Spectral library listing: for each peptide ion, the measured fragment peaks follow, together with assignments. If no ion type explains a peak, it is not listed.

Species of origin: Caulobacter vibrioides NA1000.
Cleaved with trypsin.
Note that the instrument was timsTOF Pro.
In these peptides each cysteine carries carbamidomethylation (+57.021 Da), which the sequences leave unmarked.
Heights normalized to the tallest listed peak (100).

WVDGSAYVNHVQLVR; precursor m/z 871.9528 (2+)
258.1585 / 4 = a2,
387.2685 / 2 = y3,
401.1816 / 2 = b3,
515.3311 / 6 = y4,
527.2252 / 2 = b5-H2O,
545.2340 / 2 = b5,
588.2785 / 2 = a6,
598.2629 / 2 = b6-H2O,
614.3977 / 4 = y5,
616.2737 / 1 = b6,
751.4579 / 6 = y6,
761.3240 / 2 = b7-H2O,
779.3331 / 1 = b7,
865.4970 / 11 = y7,
878.4022 / 2 = b8,
964.5665 / 5 = y8,
1127.6329 / 9 = y9,
1198.6696 / 7 = y10,
1285.7037 / 3 = y11,
1342.7246 / 11 = y12,
1439.7329 / 2 = y13-H2O,
1457.7500 / 15 = y13,
1538.7968 / 1 = y14-H2O,
1556.8195 / 4 = y14,
1742.8977 / 100 = precursor
P(correct): 0.99

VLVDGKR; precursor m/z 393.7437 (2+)
343.2068 / 7 = y3-NH3,
360.2342 / 64 = y3,
458.2305 / 8 = y4-NH3,
475.2605 / 66 = y4,
557.3048 / 13 = y5-NH3,
574.3305 / 100 = y5,
670.3890 / 5 = y6-NH3,
687.4158 / 47 = y6
P(correct): 0.99

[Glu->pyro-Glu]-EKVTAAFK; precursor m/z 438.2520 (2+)
222.1221 / 8 = b2-H2O,
240.1323 / 23 = b2,
244.1278 / 13 = internal TAA,
294.1787 / 37 = y2,
311.2062 / 9 = a3,
321.1921 / 21 = b3-H2O,
339.2011 / 32 = b3,
365.2178 / 31 = y3,
391.1948 / 5 = internal TAAF,
412.2568 / 6 = a4,
422.2445 / 7 = b4-H2O,
436.2556 / 32 = y4,
440.2488 / 8 = b4,
493.2738 / 8 = b5-H2O,
511.2869 / 13 = b5,
519.2898 / 9 = y5-H2O,
537.3021 / 100 = y5,
564.3086 / 15 = b6-H2O,
582.3212 / 12 = b6,
636.3697 / 72 = y6,
747.4354 / 4 = y7-NH3,
764.4623 / 5 = y7
P(correct): 0.90

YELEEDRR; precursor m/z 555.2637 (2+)
265.1170 / 3 = a2,
293.1130 / 3 = b2,
331.2183 / 5 = y2,
406.1966 / 1 = b3,
487.2036 / 1 = internal LEED,
546.2576 / 2 = precursor-H2O^2+,
558.2637 / 2 = y4-NH3,
687.3048 / 2 = y5-NH3,
779.3054 / 2 = b6,
800.3877 / 4 = y6-NH3,
817.4133 / 7 = y6,
946.4568 / 4 = y7,
1109.5219 / 100 = precursor
P(correct): 0.99

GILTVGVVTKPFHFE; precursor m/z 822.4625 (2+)
284.1949 / 8 = b3,
357.2126 / 3 = internal TVGV,
367.2334 / 25 = b4-H2O,
371.2263 / 4 = internal LTVG,
382.1859 / 4 = internal PFH,
385.2424 / 15 = b4,
432.1861 / 10 = y3,
456.3154 / 6 = a5,
466.3004 / 21 = b5-H2O,
484.3099 / 8 = b5,
510.2814 / 3 = internal KPFH,
523.3210 / 9 = b6-H2O,
541.3331 / 7 = b6,
612.4074 / 3 = a7,
622.3903 / 10 = b7-H2O,
630.3423 / 5 = y11^2+,
640.4041 / 9 = b7,
676.3065 / 34 = y5,
804.4040 / 8 = y6,
1004.5200 / 22 = y8,
1103.5905 / 8 = y9,
1160.6066 / 40 = y10,
1259.6792 / 7 = y11,
1349.7938 / 11 = b13,
1360.7271 / 24 = y12,
1473.8213 / 9 = y13,
1496.8534 / 6 = b14,
1643.9160 / 100 = precursor
P(correct): 0.99